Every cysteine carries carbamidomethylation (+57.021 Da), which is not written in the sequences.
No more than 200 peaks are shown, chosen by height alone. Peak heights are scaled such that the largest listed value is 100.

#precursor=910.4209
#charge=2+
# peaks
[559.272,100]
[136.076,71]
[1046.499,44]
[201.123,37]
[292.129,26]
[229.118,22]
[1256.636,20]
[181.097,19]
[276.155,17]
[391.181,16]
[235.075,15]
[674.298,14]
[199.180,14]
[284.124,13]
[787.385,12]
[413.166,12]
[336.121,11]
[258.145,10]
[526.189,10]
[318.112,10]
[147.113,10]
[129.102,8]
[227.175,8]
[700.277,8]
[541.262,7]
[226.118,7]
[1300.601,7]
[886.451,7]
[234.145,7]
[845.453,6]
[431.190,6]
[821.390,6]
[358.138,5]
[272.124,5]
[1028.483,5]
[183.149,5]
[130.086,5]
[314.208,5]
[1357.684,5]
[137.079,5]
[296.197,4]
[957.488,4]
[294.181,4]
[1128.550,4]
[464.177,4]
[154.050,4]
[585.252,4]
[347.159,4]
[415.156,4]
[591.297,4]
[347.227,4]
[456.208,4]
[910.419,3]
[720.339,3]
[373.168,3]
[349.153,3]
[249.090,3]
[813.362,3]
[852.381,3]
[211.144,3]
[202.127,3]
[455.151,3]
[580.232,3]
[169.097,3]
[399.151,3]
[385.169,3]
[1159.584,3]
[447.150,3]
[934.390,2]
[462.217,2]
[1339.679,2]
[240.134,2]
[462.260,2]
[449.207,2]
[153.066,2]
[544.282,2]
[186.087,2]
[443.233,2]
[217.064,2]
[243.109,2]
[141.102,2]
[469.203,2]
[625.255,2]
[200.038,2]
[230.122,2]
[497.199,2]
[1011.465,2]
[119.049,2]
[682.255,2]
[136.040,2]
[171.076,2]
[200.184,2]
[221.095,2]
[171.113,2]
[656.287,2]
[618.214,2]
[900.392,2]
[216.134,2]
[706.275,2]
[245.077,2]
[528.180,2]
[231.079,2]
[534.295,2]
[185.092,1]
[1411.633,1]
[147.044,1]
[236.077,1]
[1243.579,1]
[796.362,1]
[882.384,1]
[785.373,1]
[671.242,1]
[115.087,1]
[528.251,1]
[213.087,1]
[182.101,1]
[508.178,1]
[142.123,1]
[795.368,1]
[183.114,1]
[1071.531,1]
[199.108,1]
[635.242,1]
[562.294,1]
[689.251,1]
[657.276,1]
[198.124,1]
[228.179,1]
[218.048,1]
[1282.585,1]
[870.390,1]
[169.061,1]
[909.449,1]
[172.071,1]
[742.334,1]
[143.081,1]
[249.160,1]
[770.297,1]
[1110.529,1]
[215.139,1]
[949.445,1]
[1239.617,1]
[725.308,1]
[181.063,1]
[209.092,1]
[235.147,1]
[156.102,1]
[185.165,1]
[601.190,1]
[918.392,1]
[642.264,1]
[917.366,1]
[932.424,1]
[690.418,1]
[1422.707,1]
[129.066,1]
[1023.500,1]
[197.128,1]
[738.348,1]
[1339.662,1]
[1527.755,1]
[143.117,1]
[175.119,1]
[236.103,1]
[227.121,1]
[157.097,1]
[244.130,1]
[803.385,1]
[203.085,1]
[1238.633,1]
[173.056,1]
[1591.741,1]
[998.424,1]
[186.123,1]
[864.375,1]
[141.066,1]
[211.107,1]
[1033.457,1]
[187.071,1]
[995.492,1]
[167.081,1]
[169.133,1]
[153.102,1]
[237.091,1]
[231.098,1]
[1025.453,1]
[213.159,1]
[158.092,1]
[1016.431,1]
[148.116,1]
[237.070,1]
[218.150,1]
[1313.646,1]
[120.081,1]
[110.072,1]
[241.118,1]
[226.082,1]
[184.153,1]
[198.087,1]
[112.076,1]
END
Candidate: DIYQGDGNAVLDPADEK
Posterior probability: 0.99
Mods: none; Chemical formula: C77H118N20O31; Calculated mass: 1818.8272 Da; Error: +0.0 ppm; From protein: RNA polymerase II-associated factor 1 homolog (LOC118270956, A0A2H1V6L8); Species: Spodoptera frugiperda; Measured neutral mass: 1818.827 Da
Peak labels:
y1-H2O 129.10
y1-NH3 130.09
Y immonium 136.08
Y immonium M+1 137.08
int. PA-CO 141.10
int. AV-CO 143.12
y1 147.11
y1 M+1 148.12
int. QG-CO 158.09
int. PA 169.10
int. AV 171.11
int. GN 172.07
int. GD 173.06
int. DP-CO 185.09
int. VL-CO 185.17
int. QG 186.09
int. AD 187.07
a2 201.12
a2 M+1 202.13
b2-H2O 211.11
int. DP 213.09
int. VL 213.16
b2 229.12
b2 M+1 230.12
int. GNA 243.11
int. DE 245.08
y2-H2O 258.15
y2 276.16
int. DPA 284.12
int. YQ 292.13
int. YQG 349.15
int. QGDG 358.14
y3-H2O 373.17
y3 391.18
int. DPAD 399.15
int. PADE 413.17
y4 462.22
int. YQGD 464.18
y5-H2O 541.26
y5 559.27
y6-H2O 656.29
y6-NH3 657.28
y6 674.30
y7 787.39
y15++ 796.36
y8 886.45
parent++ 910.42
b9-NH3 917.37
b9 934.39
y9 957.49
b10-NH3 1016.43
b10 1033.46
y10 1071.53
y11 1128.55
y12 1243.58
y13-H2O 1282.59
y13 1300.60

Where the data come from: Organisms in this study: Spodoptera frugiperda and Trichoplusia ni. Recorded for this sample: strain: Sf21; material: cells; extract: tryptic peptides, high pH reversed-phase prefractionated; method: MaxQuant Andromeda peak list, HCD FTMS. The enzyme used for digestion was trypsin. Fragment m/z values are singly charged equivalents where a charge could be assigned, and as recorded otherwise.